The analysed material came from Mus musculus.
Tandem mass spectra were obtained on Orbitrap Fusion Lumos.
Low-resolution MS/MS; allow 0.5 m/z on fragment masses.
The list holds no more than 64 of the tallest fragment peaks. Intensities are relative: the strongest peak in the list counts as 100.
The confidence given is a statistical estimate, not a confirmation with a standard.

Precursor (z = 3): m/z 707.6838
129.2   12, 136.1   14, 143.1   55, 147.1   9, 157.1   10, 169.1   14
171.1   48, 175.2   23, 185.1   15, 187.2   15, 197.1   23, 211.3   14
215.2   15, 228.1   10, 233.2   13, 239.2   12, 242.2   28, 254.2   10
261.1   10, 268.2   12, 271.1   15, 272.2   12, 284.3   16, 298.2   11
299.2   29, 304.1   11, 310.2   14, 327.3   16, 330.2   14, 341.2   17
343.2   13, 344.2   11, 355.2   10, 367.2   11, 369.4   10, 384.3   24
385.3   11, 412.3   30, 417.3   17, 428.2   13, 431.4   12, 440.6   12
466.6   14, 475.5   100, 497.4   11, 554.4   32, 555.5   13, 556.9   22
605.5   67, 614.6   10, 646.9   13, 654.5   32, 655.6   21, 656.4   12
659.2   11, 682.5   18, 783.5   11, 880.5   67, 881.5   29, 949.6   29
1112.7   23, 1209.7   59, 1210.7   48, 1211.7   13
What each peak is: immonium Y 136.1, a2 143.1, b2 171.1, y1 175.2, b3 284.3, y2 304.1, b4 341.2, a5 384.3, b5 412.3, y3 417.3, y8-H3PO4++ 475.5, a6 497.4, y4 554.4, y4 13C 555.5, y9-H3PO4++ 556.9, y10-H3PO4++ or y9++ 605.5, y10++ 654.5, y5 682.5, y6 783.5, y7 880.5, y7 13C 881.5, y8-H3PO4 949.6
Best match: GLLGALTSTPYS(ph)PTQHLER (99%)
PTMs: phosphorylation on S12
Precursor error: -0.4 ppm
Bond coverage: 12 of 18
Organism: Mus musculus
Observed mass: 2120.030 Da
Order not shown by the fragments: G1-L2, L6-T9, P10-S12